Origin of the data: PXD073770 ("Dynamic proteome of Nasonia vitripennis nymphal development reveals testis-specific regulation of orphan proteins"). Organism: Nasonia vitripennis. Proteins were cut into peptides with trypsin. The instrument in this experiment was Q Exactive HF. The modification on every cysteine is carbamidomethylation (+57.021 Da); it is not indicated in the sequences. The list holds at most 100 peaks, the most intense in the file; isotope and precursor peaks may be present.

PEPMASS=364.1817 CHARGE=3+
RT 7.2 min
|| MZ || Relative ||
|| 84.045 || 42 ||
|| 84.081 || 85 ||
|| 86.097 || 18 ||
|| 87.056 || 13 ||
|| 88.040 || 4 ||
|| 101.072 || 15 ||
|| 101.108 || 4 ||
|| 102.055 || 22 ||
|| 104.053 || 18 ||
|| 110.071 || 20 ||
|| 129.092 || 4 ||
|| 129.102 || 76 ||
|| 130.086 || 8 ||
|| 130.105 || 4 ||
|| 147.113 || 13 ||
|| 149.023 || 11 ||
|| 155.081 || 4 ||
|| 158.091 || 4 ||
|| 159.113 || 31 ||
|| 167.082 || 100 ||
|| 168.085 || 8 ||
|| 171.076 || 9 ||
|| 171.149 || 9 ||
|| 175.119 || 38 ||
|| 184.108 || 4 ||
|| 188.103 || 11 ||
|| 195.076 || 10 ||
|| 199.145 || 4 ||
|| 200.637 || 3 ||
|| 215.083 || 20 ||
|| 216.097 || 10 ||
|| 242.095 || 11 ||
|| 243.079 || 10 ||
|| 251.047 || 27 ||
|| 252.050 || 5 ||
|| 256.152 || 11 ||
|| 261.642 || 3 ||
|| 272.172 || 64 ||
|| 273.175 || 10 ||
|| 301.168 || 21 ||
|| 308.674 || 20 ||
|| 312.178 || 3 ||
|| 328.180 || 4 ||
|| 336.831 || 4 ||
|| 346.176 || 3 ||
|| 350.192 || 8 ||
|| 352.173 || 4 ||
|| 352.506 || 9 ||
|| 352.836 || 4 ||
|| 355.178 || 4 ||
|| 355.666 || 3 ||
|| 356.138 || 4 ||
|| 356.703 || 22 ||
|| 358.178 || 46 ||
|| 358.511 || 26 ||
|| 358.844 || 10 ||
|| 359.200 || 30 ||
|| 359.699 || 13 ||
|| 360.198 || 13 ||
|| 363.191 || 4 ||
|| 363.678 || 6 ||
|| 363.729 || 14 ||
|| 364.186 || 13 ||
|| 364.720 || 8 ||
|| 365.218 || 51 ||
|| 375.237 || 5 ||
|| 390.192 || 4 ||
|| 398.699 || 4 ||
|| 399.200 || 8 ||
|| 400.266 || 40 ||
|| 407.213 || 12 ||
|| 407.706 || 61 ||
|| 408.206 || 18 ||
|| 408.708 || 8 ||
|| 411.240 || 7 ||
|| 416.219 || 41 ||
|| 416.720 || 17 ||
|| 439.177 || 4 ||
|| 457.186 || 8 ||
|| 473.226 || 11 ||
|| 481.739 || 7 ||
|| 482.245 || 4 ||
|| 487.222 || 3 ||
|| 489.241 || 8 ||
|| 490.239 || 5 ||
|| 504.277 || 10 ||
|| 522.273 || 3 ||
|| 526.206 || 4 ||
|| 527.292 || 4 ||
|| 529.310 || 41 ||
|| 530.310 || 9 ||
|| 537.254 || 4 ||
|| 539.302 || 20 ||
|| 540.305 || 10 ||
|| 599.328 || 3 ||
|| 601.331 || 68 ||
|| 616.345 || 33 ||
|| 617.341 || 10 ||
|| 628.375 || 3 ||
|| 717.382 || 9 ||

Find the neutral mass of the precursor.
1089.523 Da = 3 × (m/z − 1.00728).

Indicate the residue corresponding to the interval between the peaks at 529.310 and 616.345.
Taking the difference yields 87.035, in agreement with serine (S), residue mass 87.032.

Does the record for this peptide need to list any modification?
None.

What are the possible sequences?
QMNTSEKPR
Assignment confidence: firm

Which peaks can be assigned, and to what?
- immonium E-H2O, 84.05
- immonium K-NH3, 84.08
- immonium N, 87.06
- a(1), 101.07
- immonium K, 101.11
- immonium E, 102.06
- immonium M, 104.05
- y(1)-NH3, 158.09
- y(1), 175.12
- y(3)(2+), 200.64
- b(2)-H2O, 242.10
- b(2)-NH3, 243.08
- y(4)-H2O(2+), 256.15
- y(2), 272.17
- y(2) 13C, 273.18
- y(5)(2+), 308.67
- y(6)-H2O(2+), 350.19
- b(3)-H2O, 356.14
- parent-H2O(3+), 358.18
- parent-H2O(3+) 13C, 358.51
- parent-H2O(3+) 13C2, 358.84
- y(6)(2+), 359.20
- y(6)(2+) 13C, 359.70
- y(3), 400.27
- y(7)-H2O(2+), 407.21
- y(7)-NH3(2+), 407.71
- y(7)-NH3(2+) 13C, 408.21
- y(7)-NH3(2+) 13C2, 408.71
- y(7)(2+), 416.22
- y(7)(2+) 13C, 416.72
- b(4)-H2O, 457.19
- y(8)-NH3(2+), 473.23
- y(8)(2+), 481.74
- y(8)(2+) 13C, 482.25
- y(4), 529.31
- y(4) 13C, 530.31
- y(5), 616.35
- y(6), 717.38

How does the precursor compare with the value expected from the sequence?
The calculated m/z comes out at 364.1818, for an error of -0.4 ppm.